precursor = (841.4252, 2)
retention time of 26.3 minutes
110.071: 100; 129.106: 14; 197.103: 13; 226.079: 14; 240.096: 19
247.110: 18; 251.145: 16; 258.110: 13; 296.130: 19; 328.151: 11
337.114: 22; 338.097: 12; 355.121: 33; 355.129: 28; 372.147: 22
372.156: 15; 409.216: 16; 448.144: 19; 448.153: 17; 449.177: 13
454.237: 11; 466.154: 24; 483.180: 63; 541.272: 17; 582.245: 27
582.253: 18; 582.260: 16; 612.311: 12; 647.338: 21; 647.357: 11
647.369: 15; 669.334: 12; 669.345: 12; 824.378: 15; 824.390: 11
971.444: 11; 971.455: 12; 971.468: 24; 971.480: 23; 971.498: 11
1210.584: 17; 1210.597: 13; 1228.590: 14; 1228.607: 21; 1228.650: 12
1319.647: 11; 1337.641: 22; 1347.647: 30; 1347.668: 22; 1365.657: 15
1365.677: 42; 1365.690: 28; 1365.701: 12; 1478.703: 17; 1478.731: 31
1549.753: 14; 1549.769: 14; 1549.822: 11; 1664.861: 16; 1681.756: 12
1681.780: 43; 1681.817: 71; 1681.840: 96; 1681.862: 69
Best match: [Gln->pyro-Glu]-QNEQVKNFVASHIAN
Match confidence: almost certain
Modified residues: cyclisation to pyroglutamate on the N-terminus
Bonds covered: 12 of 14
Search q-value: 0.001
From protein: Apolipoprotein B-100 (APOB, P04114)
Organism: Homo sapiens
Measured neutral mass: 1680.836 Da
Stretches of unproven order: Q1-N2, K6-N7
Peak identities:
110.071: 100 immonium H; 129.106: 14 none; 197.103: 13 none; 226.079: 14 b2; 240.096: 19 none
247.110: 18 none; 251.145: 16 none; 258.110: 13 none; 296.130: 19 internal-ASH; 328.151: 11 none
337.114: 22 b3-H2O; 338.097: 12 b3-NH3; 355.121: 33 b3; 355.129: 28 none; 372.147: 22 internal-NEQ
372.156: 15 none; 409.216: 16 internal-ASHI; 448.144: 19 none; 448.153: 17 none; 449.177: 13 none
454.237: 11 y4; 466.154: 24 b4-NH3; 483.180: 63 b4; 541.272: 17 y5; 582.245: 27 none
582.253: 18 b5; 582.260: 16 none; 612.311: 12 y6; 647.338: 21 none; 647.357: 11 none
647.369: 15 none; 669.334: 12 none; 669.345: 12 none; 824.378: 15 none; 824.390: 11 b7
971.444: 11 none; 971.455: 12 b8; 971.468: 24 none; 971.480: 23 none; 971.498: 11 none
1210.584: 17 b11-H2O; 1210.597: 13 none; 1228.590: 14 b11; 1228.607: 21 none; 1228.650: 12 none
1319.647: 11 none; 1337.641: 22 a12; 1347.647: 30 b12-H2O; 1347.668: 22 none; 1365.657: 15 b12
1365.677: 42 none; 1365.690: 28 none; 1365.701: 12 none; 1478.703: 17 none; 1478.731: 31 b13
1549.753: 14 none; 1549.769: 14 b14; 1549.822: 11 none; 1664.861: 16 none; 1681.756: 12 none
1681.780: 43 none; 1681.817: 71 p; 1681.840: 96 none; 1681.862: 69 none

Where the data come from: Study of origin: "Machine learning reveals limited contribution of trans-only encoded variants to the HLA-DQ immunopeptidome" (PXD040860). The sample was sourced from Homo sapiens. Experimental condition: run type: fraction series; strain: IHW09100; material: HLA-homozygous B lymphoblastoid cells; medium: RPMI with 15% fetal bovine serum and sodium pyruvate; extract: HLA-DQ-bound peptides (SPVL3 antibody affinity eluate); fraction: RP-HPLC fraction 22. There was no protease digestion in this experiment. Mass spectrometer used: TripleTOF 5600.